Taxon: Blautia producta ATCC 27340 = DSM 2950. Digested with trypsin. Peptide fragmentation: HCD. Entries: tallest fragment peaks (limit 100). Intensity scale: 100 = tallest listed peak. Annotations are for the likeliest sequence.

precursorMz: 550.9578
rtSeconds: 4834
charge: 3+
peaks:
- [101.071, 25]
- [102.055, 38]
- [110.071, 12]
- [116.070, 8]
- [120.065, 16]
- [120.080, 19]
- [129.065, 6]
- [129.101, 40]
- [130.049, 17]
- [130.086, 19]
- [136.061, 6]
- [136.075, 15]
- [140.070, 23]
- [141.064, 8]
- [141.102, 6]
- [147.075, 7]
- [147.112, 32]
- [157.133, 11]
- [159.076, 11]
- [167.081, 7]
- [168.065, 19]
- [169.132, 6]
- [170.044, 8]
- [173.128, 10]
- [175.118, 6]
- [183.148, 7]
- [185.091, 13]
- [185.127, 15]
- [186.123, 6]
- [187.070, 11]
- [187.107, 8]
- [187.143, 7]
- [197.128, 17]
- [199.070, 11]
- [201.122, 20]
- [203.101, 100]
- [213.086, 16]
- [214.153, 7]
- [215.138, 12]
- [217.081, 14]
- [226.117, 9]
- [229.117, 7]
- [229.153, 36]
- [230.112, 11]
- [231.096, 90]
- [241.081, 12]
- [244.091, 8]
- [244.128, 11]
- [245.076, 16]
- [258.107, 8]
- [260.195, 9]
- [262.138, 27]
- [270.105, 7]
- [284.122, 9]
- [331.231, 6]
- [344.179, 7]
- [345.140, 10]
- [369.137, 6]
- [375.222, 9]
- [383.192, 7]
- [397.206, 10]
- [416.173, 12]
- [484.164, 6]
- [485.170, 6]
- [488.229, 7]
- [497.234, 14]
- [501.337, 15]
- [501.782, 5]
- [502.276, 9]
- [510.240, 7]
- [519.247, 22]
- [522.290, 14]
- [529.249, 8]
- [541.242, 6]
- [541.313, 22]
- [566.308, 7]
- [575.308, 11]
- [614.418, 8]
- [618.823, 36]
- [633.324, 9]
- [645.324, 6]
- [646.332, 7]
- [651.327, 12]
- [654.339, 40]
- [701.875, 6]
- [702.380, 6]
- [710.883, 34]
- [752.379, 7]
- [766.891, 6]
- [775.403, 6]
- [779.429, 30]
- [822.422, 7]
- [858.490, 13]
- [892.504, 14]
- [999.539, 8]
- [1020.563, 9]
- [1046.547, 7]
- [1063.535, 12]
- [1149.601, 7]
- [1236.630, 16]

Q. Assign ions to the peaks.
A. 101.071 [imm(Q)], 102.055 [imm(E)], 120.080 [imm(F)], 129.101 [y1-H2O+], 130.086 [y1-NH3+], 141.064 [internal AS-H2O], 147.112 [y1+], 157.133 [internal LA-CO], 159.076 [internal AS], 185.127 [internal LA], 199.070 [internal SE-H2O], 201.122 [internal LD-CO], 203.101 [a2+], 213.086 [b2-H2O+], 217.081 [internal SE], 229.117 [internal LD], 230.112 [internal EQ-CO], 231.096 [b2+], 244.128 [y2-H2O+], 258.107 [internal EQ], 262.138 [y2+], 344.179 [b3+], 345.140 [internal SEQ], 375.222 [y3+], 397.206 [b4-H2O+], 416.173 [internal ASEQ], 501.782 [y8-H2O++], 502.276 [y8-NH3++], 522.290 [y4+], 566.308 [y9-H2O++], 575.308 [y9++], 618.823 [y10++], 633.324 [y5-H2O+], 651.327 [y5+], 654.339 [y11++], 701.875 [y12-H2O++], 702.380 [y12-H2O++ 13C], 710.883 [y12++], 766.891 [y13-NH3++], 775.403 [y13++], 779.429 [y6+], 892.504 [y7+], 1020.563 [y8+], 1149.601 [y9+], 1236.630 [y10+]

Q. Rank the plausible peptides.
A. TELASEQIKEFLDK - near certain, 99%

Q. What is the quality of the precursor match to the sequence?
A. The computed m/z is 550.9577; the error is therefore +0.2 ppm.

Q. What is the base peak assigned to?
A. m/z 203.101 is labelled a2+, which refers to the first 2 residues (TE), charge 1+, minus CO.